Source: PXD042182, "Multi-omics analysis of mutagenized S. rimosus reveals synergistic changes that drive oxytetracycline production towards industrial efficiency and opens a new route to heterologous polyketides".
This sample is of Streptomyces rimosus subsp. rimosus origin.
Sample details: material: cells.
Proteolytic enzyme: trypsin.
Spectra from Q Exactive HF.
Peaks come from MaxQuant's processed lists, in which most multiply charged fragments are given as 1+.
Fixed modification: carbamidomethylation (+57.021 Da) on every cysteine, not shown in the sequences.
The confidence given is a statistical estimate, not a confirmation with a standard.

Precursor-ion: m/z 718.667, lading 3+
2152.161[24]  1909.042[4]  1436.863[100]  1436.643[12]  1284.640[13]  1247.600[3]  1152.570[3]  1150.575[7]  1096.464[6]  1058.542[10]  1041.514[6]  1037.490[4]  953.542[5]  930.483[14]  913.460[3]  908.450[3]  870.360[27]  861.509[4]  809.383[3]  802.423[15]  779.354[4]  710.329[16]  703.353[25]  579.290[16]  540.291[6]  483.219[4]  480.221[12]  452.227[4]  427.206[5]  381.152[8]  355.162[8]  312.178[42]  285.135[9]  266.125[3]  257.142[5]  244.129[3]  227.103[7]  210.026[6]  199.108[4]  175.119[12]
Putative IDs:
1. AGHDVVMCPEQQVYLDHR | 0.99
Formula: C91H140N28O29S2
Calculated mass: 2152.9782 Da
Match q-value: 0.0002
Species: Streptomyces rimosus
Neutral mass: 2152.979 Da
Stretches of unproven order: A1-H3, P9-E10
Explained peaks:
m/z 175.12: y1
m/z 312.18: y2
m/z 427.21: y3
m/z 540.29: y4
m/z 703.35: y5
m/z 802.42: y6
m/z 930.48: y7
m/z 1058.54: y8
m/z 1284.64: y10
m/z 266.13: b3
m/z 381.15: b4
m/z 480.22: b5
m/z 579.29: b6
m/z 710.33: b7
m/z 870.36: b8
m/z 1096.46: b10
m/z 913.46: y7-NH3
m/z 1041.51: y8-NH3
m/z 779.35: y12-H2O 2+
m/z 452.23: a5
m/z 199.11: PE-CO internal
m/z 227.10: PE internal
m/z 355.16: PEQ internal
m/z 483.22: PEQQ internal